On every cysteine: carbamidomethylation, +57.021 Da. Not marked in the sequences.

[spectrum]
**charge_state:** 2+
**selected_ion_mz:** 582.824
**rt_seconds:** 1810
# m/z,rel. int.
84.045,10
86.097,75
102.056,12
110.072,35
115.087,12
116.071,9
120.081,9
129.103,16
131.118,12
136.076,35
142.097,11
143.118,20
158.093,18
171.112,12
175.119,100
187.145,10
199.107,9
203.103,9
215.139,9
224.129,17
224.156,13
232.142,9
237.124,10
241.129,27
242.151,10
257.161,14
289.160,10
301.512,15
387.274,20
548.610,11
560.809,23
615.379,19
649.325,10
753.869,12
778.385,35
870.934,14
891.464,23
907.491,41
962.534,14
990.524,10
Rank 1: TREYVEIVR, confident
Theoretical neutral mass: 1163.6299 Da; Cleavages seen: 6 of 8; Observed mass: 1163.633 Da
Peak annotations: 175.119: y1+, 387.274: y3+, 615.379: y5+, 907.491: y7+, 649.325: b5+, 778.385: b6+, 891.464: b7+, 990.524: b8+, 158.093: y1-NH3+, 257.161: y2-NH3+, 241.129: b2-NH3+, 962.534: a8+, 84.045: imm E-H2O, 86.097: imm L/I, 102.056: imm E, 136.076: imm Y

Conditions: Organism(s): Streptomyces peucetius subsp. caesius. The peptides result from digestion with trypsin. Mass spectrometer: Q Exactive HF. Fragmentation method: HCD.